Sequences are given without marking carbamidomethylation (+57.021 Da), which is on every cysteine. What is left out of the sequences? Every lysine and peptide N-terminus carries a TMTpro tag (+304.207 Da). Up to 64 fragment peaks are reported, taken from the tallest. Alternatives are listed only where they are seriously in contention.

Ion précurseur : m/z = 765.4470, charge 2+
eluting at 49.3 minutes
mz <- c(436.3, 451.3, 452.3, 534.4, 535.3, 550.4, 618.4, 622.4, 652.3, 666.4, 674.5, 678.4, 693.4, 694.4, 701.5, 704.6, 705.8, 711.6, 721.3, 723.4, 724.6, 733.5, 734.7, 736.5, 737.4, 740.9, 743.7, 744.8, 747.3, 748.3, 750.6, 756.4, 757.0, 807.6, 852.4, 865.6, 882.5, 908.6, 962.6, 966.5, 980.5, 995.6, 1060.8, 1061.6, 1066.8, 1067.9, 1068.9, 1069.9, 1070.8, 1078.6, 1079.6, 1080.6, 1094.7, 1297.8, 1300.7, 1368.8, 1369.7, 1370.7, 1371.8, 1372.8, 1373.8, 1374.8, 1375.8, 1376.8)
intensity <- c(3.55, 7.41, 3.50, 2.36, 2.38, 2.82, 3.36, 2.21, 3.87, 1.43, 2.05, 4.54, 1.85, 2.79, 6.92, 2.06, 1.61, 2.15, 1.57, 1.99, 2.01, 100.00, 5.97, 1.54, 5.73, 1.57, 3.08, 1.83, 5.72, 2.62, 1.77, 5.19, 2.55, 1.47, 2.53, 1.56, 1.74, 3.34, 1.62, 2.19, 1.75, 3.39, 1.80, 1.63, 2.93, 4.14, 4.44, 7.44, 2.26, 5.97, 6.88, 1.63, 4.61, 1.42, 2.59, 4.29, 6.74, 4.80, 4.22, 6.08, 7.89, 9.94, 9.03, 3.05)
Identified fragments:
m/z 436.3: b1
m/z 451.3: y1
m/z 622.4: b3
m/z 678.4: y4
m/z 723.4: b4
m/z 852.4: b5
m/z 908.6: y6
m/z 966.5: b7
m/z 1079.6: b8
m/z 1080.6: b8 iso1
m/z 1094.7: y8
Best hit: MSVTEGGIK
ID confidence: 90%
Modifications: only the fixed ones
Precursor error: +0.9 ppm
Explained intensity: 13%

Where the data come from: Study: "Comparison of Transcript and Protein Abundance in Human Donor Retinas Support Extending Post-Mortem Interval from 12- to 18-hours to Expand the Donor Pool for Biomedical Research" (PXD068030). Origin (species): Homo sapiens. The peptides result from digestion with trypsin. Precursors were fragmented using CID; instrument: Orbitrap Eclipse. Fragment m/z values are accurate only to about 0.5.